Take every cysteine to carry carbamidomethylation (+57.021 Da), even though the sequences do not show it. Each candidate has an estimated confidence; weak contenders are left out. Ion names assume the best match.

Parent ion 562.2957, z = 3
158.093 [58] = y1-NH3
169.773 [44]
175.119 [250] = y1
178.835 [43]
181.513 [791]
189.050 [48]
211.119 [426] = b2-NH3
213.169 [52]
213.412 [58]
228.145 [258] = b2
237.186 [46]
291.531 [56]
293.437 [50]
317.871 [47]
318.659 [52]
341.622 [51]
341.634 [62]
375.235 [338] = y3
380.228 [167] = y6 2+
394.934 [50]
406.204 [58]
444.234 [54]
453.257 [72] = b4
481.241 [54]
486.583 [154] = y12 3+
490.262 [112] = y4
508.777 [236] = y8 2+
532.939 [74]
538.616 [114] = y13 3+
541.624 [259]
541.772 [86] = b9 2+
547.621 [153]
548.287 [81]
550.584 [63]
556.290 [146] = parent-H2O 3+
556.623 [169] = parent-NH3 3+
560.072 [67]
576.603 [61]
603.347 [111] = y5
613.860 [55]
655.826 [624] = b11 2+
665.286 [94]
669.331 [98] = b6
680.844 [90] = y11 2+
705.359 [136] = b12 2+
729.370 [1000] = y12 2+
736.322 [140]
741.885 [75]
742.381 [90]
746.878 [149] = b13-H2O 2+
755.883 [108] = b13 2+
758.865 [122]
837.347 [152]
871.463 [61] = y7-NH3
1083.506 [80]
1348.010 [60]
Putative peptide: ARPQSEQERIDVTR (confident)
Chemical formula: C68H117N25O25 | Monoisotopic mass: 1683.8652 Da | Mass error: +0.0 ppm | Matched intensity: 60% | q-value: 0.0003 | Source protein: Calponin-homology (CH) domain-containing protein (CHLRE_17g704300v5, A0A2K3CP55) | Protein positions: 635-648 | Protein's organism: Chlamydomonas reinhardtii | Precursor neutral mass: 1683.865 Da | Order not shown by the fragments: S5-E6, Q7-E8

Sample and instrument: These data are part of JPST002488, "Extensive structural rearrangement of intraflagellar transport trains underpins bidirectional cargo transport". The biological source of the sample is Chlamydomonas reinhardtii. The study determines the structure of retrograde intraflagellar transport trains in Chlamydomonas cilia using cryo-electron tomography and in situ cross-linking mass spectrometry. Cilia from a temperature-sensitive dynein-2 mutant, shifted to the restrictive temperature to enrich retrograde trains, were cross-linked with DSSO during deciliation. Size-exclusion fractions of the digest were analysed by LC-MS in two independent preparations. Conditions of this sample: strain: CC-4422 (dhc1b-3, mt+); genotype: dhc1b-3 temperature-sensitive dynein-2 heavy chain mutant; material: cilia; treatment: 34 °C for 10 hours, in situ DSSO cross-linking; medium: Tris-acetate-phosphate (TAP); extract: DSSO cross-linked peptides, size exclusion chromatography fraction; fraction: SEC B12. Digestion: trypsin. Source instrument: Orbitrap Eclipse.